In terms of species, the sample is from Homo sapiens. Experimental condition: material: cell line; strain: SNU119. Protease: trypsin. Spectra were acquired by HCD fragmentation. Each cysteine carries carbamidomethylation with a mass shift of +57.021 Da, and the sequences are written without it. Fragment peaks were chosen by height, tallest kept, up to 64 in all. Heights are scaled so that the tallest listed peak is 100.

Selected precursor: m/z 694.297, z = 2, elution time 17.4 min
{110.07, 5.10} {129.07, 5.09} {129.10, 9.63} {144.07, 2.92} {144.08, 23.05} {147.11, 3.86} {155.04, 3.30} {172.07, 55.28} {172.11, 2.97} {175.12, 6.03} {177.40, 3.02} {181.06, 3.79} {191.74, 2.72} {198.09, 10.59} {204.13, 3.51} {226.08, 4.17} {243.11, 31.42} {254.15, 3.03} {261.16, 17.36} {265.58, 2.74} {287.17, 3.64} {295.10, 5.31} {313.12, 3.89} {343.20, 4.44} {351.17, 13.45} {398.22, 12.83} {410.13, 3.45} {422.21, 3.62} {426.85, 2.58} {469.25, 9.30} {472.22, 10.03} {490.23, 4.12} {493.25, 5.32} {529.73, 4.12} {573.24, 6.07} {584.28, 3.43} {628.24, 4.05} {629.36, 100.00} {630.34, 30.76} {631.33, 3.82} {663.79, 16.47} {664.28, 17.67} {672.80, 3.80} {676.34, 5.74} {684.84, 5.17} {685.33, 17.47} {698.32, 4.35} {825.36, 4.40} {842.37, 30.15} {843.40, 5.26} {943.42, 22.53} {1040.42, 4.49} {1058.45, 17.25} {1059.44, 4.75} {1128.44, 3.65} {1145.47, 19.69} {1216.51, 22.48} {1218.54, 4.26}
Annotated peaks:
147.11 y1
261.16 y2
398.22 y3
469.25 y4
584.28 y5
698.32 y6
842.37 y8
943.42 y9
472.22 y9++
1058.45 y10
529.73 y10++
1145.47 y11
573.24 y11++
1216.51 y12
172.07 b1
243.11 b2
129.10 y1-H2O
825.36 y8-NH3
1040.42 y10-H2O
1128.44 y11-NH3
226.08 b2-NH3
313.12 b3-NH3
144.08 a1
110.07 imm(H)
Potential peptides: {"[Carbamyl]-QASDTGSNDAHNK": 0.99}
Calculated monoisotopic mass: 1386.5760 Da
Species: Homo sapiens